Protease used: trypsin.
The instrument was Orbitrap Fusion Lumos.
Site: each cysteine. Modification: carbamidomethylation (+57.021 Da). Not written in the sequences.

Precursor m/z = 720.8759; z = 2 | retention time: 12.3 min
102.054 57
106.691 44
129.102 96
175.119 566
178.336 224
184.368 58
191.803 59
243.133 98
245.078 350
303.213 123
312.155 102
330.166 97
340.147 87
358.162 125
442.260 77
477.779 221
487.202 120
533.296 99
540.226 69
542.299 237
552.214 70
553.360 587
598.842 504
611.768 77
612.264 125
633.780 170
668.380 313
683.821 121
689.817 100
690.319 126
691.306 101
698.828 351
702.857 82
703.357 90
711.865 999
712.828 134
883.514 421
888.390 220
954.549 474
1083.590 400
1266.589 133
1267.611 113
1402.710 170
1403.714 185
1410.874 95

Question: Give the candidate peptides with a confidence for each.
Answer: EDIEASKDHLKR, near certain

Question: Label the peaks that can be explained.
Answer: 102.054 (a(1)) | 175.119 (y(1)) | 243.133 (internal IE) | 245.078 (b(2)) | 303.213 (y(2)) | 330.166 (a(3)) | 340.147 (b(3)-H2O) | 358.162 (b(3)) | 442.260 (y(7)++) | 477.779 (y(8)++) | 487.202 (b(4)) | 533.296 (y(9)-H2O++) | 540.226 (b(5)-H2O) | 542.299 (y(9)++) | 553.360 (y(4)) | 598.842 (y(10)++) | 668.380 (y(5)) | 711.865 (precursor-H2O++) | 883.514 (y(7)) | 888.390 (b(8)) | 954.549 (y(8)) | 1083.590 (y(9))